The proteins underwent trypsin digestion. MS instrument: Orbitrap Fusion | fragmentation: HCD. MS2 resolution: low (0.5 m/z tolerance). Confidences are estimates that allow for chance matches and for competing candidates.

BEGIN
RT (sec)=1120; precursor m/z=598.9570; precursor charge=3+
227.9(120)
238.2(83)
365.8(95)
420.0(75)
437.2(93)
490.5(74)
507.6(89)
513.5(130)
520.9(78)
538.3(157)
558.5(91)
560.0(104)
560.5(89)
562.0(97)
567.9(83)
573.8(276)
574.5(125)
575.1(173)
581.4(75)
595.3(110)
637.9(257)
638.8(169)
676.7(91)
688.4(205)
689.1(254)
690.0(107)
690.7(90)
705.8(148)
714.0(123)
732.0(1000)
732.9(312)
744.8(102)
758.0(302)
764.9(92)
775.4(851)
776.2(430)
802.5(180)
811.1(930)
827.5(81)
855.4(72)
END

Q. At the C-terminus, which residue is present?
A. Arginine, written R.

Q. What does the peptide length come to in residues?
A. Residue count: 17.

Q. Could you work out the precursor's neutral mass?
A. The m/z less the proton mass (1.00728), all multiplied by 3, is 1793.849 Da.

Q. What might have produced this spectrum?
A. SSASSTQATTTQRPSER, probability 99%

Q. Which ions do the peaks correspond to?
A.
420.0  b(5)+
437.2  y(7)++
538.3  y(9)++
573.8  y(10)++
637.9  y(11)++
688.4  y(12)++
732.0  y(13)++
775.4  y(14)++
811.1  y(15)++ or b(16)++
855.4  y(7)-H2O+

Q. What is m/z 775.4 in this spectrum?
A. At m/z 775.4 the ion is y(14)++, which denotes the last 14 residues (SSTQATTTQRPSER), charge 2+.

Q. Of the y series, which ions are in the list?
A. y7, y9, y10, y11, y12, y13 and y14.

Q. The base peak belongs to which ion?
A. m/z 732.0 is due to y(13)++, that is, the last 13 residues (STQATTTQRPSER), charge 2+.

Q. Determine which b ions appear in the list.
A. b5.